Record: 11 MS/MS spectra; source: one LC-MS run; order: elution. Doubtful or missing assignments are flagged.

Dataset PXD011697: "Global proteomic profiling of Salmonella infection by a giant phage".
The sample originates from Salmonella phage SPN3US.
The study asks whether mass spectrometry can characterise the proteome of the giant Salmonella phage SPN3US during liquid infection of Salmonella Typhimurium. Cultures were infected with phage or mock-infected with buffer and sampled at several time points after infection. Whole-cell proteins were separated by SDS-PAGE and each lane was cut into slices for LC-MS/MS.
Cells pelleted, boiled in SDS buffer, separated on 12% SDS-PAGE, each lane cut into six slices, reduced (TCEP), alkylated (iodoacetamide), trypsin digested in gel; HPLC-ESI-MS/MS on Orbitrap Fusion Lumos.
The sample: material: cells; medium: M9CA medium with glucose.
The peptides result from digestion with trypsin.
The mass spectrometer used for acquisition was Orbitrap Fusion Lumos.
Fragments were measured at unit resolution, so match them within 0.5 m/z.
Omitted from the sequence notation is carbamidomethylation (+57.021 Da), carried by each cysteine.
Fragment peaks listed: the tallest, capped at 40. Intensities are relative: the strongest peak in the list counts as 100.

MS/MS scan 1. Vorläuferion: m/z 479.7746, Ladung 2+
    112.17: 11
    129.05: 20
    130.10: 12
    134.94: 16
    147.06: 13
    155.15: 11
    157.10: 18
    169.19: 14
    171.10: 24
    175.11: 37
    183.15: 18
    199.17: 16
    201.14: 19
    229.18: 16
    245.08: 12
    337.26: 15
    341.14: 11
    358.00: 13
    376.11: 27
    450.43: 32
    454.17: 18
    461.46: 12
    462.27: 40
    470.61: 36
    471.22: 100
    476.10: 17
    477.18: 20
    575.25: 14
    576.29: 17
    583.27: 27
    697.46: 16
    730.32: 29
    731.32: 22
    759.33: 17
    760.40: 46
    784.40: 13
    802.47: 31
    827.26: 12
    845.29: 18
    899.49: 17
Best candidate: RAIIENSR (confidence 99%)
Formula: C39H71N15O13 | Mass error: -1.0 ppm | Measured neutral mass: 957.535 Da | Order taken from the database: A2-I3
Peak identities:
- 129.05: a1
- 157.10: y1-H2O
- 175.11: y1
- 245.08: y2-NH3
- 341.14: b3
- 376.11: y3
- 454.17: b4
- 470.61: precursor-H2O++
- 583.27: b5
- 697.46: b6
- 784.40: b7
- 802.47: y7

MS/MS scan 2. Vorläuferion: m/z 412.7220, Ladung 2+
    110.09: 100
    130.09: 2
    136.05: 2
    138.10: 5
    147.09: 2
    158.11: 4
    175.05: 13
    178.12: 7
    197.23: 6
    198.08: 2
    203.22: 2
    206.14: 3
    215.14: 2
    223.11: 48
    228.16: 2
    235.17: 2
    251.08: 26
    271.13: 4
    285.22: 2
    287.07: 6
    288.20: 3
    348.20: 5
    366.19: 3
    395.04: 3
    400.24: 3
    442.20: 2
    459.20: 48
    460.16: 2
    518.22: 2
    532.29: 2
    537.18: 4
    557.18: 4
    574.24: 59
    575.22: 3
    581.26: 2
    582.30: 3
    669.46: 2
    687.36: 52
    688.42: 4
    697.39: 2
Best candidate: HLDGNIR (confidence 99%)
Formula: C34H57N13O11 | Mass error: -0.7 ppm | Measured neutral mass: 823.429 Da | Order taken from the database: G4-N5
Peak identities:
- 158.11: y1-NH3
- 175.05: y1
- 223.11: a2
- 251.08: b2
- 271.13: y2-NH3
- 288.20: y2
- 348.20: b3-H2O
- 366.19: b3
- 459.20: y4
- 460.16: y4 13C
- 537.18: b5
- 557.18: y5-NH3
- 574.24: y5
- 575.22: y5 13C
- 669.46: y6-H2O
- 687.36: y6
- 688.42: y6 13C

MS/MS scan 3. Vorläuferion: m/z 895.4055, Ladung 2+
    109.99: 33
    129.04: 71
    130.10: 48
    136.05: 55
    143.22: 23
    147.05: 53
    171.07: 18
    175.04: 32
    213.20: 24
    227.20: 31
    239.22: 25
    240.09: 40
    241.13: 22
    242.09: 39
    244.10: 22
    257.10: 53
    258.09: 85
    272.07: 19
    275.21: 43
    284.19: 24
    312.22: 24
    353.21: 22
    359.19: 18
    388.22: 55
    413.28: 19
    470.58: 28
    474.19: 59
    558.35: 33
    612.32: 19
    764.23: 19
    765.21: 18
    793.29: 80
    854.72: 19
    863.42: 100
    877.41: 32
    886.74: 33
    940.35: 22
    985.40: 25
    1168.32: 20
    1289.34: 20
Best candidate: SRDDFGDM[+15.9949]YEGLLQK (confidence 99%)
Formula: C76H116N20O28S | Mass error: -1.3 ppm | Measured neutral mass: 1788.796 Da | Order taken from the database: S1-R2, F5-D7, Y9-E10
Peak identities:
- 129.04: y1-H2O
- 136.05: immonium Y
- 147.05: y1
- 227.20: b2-NH3
- 244.10: b2
- 257.10: y2-H2O
- 258.09: y2-NH3
- 275.21: y2
- 359.19: b3
- 388.22: y3
- 470.58: b8++
- 474.19: b4
- 558.35: y5
- 793.29: b7
- 886.74: precursor-H2O++
- 940.35: b8
- 1289.34: b11

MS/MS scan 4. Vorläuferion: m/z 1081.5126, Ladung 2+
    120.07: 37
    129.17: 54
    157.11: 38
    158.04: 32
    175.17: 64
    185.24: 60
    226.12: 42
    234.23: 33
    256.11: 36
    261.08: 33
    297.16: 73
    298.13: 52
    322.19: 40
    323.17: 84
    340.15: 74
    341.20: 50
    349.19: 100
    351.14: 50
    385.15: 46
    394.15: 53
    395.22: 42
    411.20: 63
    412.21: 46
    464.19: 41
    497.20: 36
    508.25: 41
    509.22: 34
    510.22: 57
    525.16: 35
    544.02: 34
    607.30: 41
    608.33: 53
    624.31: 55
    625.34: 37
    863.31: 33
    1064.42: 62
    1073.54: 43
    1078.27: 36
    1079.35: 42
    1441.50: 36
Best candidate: NPQANVVFVDESPMAVDSSR (confidence 90%)
Formula: C91H144N26O33S | Mass error: -0.2 ppm | Measured neutral mass: 2161.011 Da | Order taken from the database: N1-Q3, V7-V16
Peak identities:
- 120.07: immonium F
- 157.11: y1-H2O
- 175.17: y1
- 322.19: b3-H2O
- 323.17: b3-NH3
- 340.15: b3
- 349.19: y3
- 394.15: b4-NH3
- 411.20: b4
- 464.19: y4
- 497.20: a5
- 508.25: b5-NH3
- 525.16: b5
- 607.30: b6-NH3
- 624.31: b6

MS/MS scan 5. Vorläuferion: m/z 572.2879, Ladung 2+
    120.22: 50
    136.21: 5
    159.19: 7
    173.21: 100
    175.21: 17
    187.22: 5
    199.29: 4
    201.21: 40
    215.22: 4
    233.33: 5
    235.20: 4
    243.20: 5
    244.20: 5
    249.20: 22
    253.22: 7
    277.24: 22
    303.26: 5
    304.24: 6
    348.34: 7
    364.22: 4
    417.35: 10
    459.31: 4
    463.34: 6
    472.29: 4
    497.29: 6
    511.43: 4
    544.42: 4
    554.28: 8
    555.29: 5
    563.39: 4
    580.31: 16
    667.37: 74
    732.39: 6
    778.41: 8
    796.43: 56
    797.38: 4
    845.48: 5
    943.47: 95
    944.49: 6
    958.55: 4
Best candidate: SLFESYIER (confidence 99%)
Formula: C52H78N12O17 | Mass error: +0.4 ppm | Protein: Uncharacterized protein (SPN3US_0169, G5DER2) | Measured neutral mass: 1142.561 Da | Order taken from the database: S1-L2
Peak identities:
- 120.22: immonium F
- 136.21: immonium Y
- 173.21: a2
- 175.21: y1
- 201.21: b2
- 304.24: y2
- 348.34: b3
- 417.35: y3
- 459.31: b4-H2O
- 472.29: y7++
- 580.31: y4
- 667.37: y5
- 778.41: y6-H2O
- 796.43: y6
- 797.38: y6 13C
- 943.47: y7
- 944.49: y7 13C

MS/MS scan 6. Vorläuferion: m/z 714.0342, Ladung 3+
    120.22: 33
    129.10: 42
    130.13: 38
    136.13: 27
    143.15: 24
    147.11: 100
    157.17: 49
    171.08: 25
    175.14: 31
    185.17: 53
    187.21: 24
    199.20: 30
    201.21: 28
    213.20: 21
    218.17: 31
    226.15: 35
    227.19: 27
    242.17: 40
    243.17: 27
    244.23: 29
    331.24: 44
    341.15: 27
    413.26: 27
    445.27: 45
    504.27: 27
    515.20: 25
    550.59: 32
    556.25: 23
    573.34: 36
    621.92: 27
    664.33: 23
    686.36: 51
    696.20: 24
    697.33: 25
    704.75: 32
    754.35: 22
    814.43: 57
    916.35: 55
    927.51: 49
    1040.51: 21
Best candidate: QIGGDDQSDIALLQIQNPSK (confidence 98%)
Formula: C90H150N26O34 | Mass error: -0.0 ppm | Measured neutral mass: 2139.081 Da | Order taken from the database: Q1-I2, G3-D9, P18-S19
Peak identities:
- 129.10: y1-H2O
- 147.11: y1
- 242.17: b2
- 331.24: y3
- 445.27: y4
- 515.20: b10++
- 550.59: b11++
- 556.25: y5-NH3 or y10++
- 573.34: y5
- 664.33: b13++
- 686.36: y6
- 696.20: b7-H2O
- 697.33: b7-NH3
- 814.43: y7
- 916.35: b9
- 927.51: y8
- 1040.51: y9

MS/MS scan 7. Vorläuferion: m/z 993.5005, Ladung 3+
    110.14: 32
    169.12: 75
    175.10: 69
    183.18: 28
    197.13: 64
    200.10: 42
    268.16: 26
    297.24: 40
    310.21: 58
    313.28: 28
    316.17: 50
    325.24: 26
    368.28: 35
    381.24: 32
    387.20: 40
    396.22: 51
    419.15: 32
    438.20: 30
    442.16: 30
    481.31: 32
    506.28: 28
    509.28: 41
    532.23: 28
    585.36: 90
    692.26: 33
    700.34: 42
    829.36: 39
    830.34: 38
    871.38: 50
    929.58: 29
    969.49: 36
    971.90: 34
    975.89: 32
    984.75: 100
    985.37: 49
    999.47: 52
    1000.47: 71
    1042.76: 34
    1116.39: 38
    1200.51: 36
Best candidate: AGAPVLASEVVPSQEETLAQTAHWTTER (confidence 90%)
Formula: C129H204N36O45 | Mass error: +0.5 ppm | Measured neutral mass: 2977.480 Da | Order taken from the database: A1-A3, A7-V10, V11-L18, A19-A22, T25-E27
Peak identities:
- 110.14: immonium H
- 175.10: y1
- 200.10: b3
- 297.24: b4
- 325.24: b8-H2O++
- 396.22: b5
- 506.28: y4
- 509.28: b6
- 692.26: y5
- 829.36: y6
- 1042.76: y18++
- 1200.51: y10

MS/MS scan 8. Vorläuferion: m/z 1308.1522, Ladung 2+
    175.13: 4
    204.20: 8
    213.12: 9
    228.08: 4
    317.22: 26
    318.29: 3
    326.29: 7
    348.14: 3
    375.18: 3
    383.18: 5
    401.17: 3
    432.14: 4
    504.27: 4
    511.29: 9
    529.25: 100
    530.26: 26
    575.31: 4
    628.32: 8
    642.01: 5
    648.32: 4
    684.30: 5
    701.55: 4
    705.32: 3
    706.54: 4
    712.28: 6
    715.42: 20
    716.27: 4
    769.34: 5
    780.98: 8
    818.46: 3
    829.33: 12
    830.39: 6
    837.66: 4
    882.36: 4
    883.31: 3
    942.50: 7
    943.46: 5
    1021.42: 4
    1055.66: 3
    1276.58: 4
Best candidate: NIM[+15.9949]EAHGLTNANFMIINSVPDLGK (confidence 99%)
Formula: C113H183N31O36S2 | Mass error: +0.6 ppm | Protein: Uncharacterized protein (SPN3US_0022, G5DEB5) | Measured neutral mass: 2614.290 Da | Order taken from the database: N1-I2, T9-M14, G23-K24
Peak identities:
- 204.20: y2
- 228.08: b2
- 317.22: y3
- 375.18: b3
- 432.14: y4
- 504.27: b4
- 511.29: y5-H2O
- 529.25: y5
- 530.26: y5 13C
- 575.31: b5
- 628.32: y6
- 684.30: a6
- 712.28: b6
- 715.42: y7
- 716.27: y7 13C
- 769.34: b7
- 829.33: y8
- 830.39: y8 13C
- 882.36: b8
- 942.50: y9
- 1055.66: y10

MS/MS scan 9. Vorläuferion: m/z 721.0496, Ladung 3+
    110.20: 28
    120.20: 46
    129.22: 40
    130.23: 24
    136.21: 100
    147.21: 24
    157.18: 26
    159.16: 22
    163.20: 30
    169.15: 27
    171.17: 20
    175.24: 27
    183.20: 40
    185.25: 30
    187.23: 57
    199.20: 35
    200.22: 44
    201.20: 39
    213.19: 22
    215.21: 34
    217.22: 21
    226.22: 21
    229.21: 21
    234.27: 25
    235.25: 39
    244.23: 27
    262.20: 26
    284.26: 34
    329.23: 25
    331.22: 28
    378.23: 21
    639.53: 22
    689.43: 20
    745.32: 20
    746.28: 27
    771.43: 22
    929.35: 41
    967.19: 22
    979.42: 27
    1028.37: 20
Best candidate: QAIDILEDLGTPCLIHQPK (confidence 60%)
Measured neutral mass: 2160.127 Da
Peak identities:
- 110.20: immonium H
- 129.22: y1-H2O
- 147.21: y1
- 157.18: b3++
- 200.22: b2
- 226.22: y2-H2O
- 244.23: y2

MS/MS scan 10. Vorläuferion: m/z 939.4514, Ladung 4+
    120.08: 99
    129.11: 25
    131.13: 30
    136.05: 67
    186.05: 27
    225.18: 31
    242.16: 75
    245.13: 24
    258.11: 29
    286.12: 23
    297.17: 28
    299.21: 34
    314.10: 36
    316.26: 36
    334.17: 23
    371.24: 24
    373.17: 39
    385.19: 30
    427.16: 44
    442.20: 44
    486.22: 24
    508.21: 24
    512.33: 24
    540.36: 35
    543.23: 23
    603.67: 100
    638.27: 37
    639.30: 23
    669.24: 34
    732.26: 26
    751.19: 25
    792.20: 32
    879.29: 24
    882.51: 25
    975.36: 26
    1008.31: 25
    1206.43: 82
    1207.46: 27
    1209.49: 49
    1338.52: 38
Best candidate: VGEVDQFYDELFTGVVQSAVYAMPTEQLSQFEK (confidence 90%)
Formula: C170H252N38O56S | Mass error: +0.1 ppm | Protein: Uncharacterized protein (SPN3US_0174, G5DER7) | Measured neutral mass: 3753.776 Da | Order taken from the database: V1-E3, D5-A22, P24-T25, S29-K33
Peak identities:
- 120.08: immonium F
- 129.11: a2 or y1-H2O
- 136.05: immonium Y
- 258.11: a3 or y2-H2O
- 286.12: b3
- 385.19: b4
- 638.27: y5
- 669.24: y11++
- 751.19: y6
- 879.29: y7
- 1008.31: y8
- 1206.43: y10
- 1207.46: y10 13C
- 1209.49: b22++

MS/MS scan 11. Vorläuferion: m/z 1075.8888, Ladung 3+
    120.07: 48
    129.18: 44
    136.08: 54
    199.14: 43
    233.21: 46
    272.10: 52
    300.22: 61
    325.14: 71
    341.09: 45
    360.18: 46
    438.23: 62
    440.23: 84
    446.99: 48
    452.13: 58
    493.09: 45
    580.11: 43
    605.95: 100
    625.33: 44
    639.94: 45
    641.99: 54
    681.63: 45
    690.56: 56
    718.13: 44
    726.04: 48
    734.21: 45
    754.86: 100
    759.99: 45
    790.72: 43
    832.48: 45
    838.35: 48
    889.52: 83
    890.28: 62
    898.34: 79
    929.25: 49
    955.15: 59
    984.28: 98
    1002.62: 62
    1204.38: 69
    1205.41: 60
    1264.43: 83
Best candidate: IPNLLNFHQMSNVASELIGYFGSLQSAFK (confidence 90%)
Formula: C148H225N37O42S | Mass error: +3.6 ppm | Protein: Uncharacterized protein (SPN3US_0047, G5DEE0) | Measured neutral mass: 3224.645 Da | Order taken from the database: I1-N3, L5-V13, S15-E16, G19-Y20, F21-L24, S26-K29
Peak identities:
- 120.07: immonium F
- 136.08: immonium Y
- 325.14: b3
- 438.23: b4
- 452.13: y4
- 580.11: y5
- 754.86: b13++
- 790.72: b14++
- 898.34: b16++
- 955.15: b17++
- 984.28: y9
- 1204.38: y11
- 1205.41: y11 13C